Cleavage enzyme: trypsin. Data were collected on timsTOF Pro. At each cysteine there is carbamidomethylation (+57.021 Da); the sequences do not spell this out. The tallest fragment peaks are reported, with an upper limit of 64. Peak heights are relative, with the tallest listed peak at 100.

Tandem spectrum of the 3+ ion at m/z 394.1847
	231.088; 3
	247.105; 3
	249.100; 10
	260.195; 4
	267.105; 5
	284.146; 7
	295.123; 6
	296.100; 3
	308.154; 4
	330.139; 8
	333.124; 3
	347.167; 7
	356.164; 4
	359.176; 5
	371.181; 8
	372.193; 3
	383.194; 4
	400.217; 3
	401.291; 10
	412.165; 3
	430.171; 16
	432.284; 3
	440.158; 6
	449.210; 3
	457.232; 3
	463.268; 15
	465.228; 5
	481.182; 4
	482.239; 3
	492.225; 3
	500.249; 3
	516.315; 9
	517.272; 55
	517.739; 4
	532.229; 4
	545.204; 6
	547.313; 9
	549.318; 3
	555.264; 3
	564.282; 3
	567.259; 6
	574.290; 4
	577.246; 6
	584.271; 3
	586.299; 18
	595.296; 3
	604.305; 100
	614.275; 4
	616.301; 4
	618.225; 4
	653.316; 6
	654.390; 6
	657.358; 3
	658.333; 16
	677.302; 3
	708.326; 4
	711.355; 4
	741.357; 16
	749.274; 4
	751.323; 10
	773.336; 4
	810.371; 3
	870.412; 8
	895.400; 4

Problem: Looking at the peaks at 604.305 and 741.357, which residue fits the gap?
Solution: The residue matching the gap of 137.052 is histidine (H), residue mass 137.059.

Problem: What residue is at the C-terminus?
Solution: R, that is, arginine.

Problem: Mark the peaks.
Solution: y3 +DGR = 347.17, y5 +GI = 517.27, y6 +S = 604.31, y7 +H = 741.36, y7^2+ = 371.18, y8 +E = 870.41, b4 = 577.25, y3-NH3 = 330.14, y5-NH3 = 500.25, y6-H2O = 586.30, int(YEH) = 430.17

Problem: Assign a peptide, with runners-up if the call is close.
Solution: FYEHSGIDGR
Posterior probability: 0.99

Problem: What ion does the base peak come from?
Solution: m/z 604.305 is assigned as y6, that is, the last 6 residues (SGIDGR), charge 1+.

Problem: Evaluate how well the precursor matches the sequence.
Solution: That is an error of +1.2 ppm, since the calculated m/z is 394.1842.

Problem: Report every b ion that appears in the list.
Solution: b4.

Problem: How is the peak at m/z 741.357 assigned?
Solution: The signal at m/z 741.357 is annotated y7: the last 7 residues (HSGIDGR), charge 1+.